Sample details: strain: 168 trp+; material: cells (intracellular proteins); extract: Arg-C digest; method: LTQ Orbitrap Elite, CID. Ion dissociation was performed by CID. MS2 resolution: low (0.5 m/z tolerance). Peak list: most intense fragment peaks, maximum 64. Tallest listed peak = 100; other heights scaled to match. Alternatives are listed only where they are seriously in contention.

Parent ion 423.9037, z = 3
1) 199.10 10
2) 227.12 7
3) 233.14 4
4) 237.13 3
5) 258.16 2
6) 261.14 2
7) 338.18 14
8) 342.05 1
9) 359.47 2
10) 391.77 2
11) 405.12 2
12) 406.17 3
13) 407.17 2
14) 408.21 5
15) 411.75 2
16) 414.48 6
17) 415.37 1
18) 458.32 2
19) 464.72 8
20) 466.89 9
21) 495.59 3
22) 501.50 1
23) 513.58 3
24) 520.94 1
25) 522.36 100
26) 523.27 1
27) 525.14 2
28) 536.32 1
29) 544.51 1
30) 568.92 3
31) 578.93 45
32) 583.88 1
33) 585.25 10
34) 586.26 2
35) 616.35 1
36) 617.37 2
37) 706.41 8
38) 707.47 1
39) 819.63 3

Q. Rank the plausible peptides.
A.
* ILDLPHKDYR (prob. 99%)

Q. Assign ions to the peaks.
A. 522.36: y_8^2; 578.93: y_9^2; 338.18: y_2; 199.10: a_2; 466.89: b_8^2; 464.72: y_7^2; 408.21: y_6^2

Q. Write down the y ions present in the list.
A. y2, y6, y7, y8 and y9.